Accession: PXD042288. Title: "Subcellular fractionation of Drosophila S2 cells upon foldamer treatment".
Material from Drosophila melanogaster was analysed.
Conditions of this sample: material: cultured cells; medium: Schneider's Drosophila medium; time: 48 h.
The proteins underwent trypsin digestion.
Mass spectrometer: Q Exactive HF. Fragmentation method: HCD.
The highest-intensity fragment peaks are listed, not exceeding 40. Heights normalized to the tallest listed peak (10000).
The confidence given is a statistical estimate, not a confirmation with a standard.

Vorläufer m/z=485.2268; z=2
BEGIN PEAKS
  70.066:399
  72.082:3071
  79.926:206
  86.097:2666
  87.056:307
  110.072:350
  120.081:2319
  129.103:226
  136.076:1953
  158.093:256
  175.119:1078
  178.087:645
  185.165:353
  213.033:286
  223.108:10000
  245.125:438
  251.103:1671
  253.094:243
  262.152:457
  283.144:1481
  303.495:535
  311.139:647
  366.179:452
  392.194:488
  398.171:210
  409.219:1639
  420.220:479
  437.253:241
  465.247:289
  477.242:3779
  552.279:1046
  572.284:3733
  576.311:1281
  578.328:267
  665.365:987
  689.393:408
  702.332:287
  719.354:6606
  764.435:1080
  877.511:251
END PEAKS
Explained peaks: 175.12: y1+ | 262.15: y2+ | 409.22: y3+ | 572.28: y4+ | 719.35: y5+ | 251.10: b2+ | 398.17: b3+ | 158.09: y1-NH3+ | 245.13: y2-NH3+ | 392.19: y3-NH3+ | 702.33: y5-NH3+ | 223.11: a2+ | 283.14: internal YF-CO | 311.14: internal YF | 120.08: imm(F) | 136.08: imm(Y)
First choice: SYFYFSR
How sure: 99%
Next best: -
Molecular formula: C48H60N10O12; Calculated mass: 968.4392 Da; Error: -0.2 ppm; Explained intensity: 63%; Backbone bonds with an ion: 5 of 6; Residues the ladder does not order: S1-Y2
Looks chimeric with: SVIHDIVLVGGSTR, 3+, precursor 484.94. Ions: 420.22: y4+ | 437.25: b4+ | 477.24: y5+ | 552.28: b5+ | 576.31: y6+ | 665.37: b6+ | 689.39: y7+ | 764.44: b7+ | 877.51: b8+